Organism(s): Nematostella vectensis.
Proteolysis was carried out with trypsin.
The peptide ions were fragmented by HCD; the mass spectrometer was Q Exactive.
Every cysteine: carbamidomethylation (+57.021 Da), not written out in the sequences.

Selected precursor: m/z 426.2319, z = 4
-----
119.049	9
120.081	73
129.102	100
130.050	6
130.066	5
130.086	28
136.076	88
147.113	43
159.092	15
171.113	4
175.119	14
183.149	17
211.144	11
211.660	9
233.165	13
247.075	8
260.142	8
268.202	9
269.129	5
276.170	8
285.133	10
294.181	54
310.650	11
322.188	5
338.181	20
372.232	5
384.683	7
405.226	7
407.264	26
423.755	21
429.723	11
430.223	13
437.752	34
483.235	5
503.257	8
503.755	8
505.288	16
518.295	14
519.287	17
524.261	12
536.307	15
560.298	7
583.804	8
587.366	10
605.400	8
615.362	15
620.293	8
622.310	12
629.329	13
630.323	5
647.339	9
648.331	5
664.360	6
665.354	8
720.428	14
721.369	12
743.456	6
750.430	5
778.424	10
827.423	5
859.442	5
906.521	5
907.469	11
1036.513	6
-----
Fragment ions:
147.113: y1
294.181: y2
407.264: y3
536.307: y4
665.354: y5
260.142: b2
664.360: b5
437.752: b7²⁺
519.287: b8²⁺
583.804: b9²⁺
648.331: b10²⁺
129.102: y1-H2O
130.086: y1-NH3
276.170: y2-H2O
518.295: y4-H2O
647.339: b5-NH3
183.149: int PL-CO
211.144: int PL
405.226: int FTR
120.081: immonium F
136.076: immonium Y
Leading candidate: MKFTRPLYEELFK 99%
Molecular formula: C81H124N18O20S; Theoretical neutral mass: 1700.8960 Da; Precursor mass error: +1.5 ppm; Matched intensity: 59%; Bond coverage: 8 of 12; Protein: Leukotriene A(4) hydrolase (NEMVEDRAFT_v1g247046, A7SS27); Neutral mass: 1700.898 Da; Residues the ladder does not order: M1-K2, F3-R5, P6-L7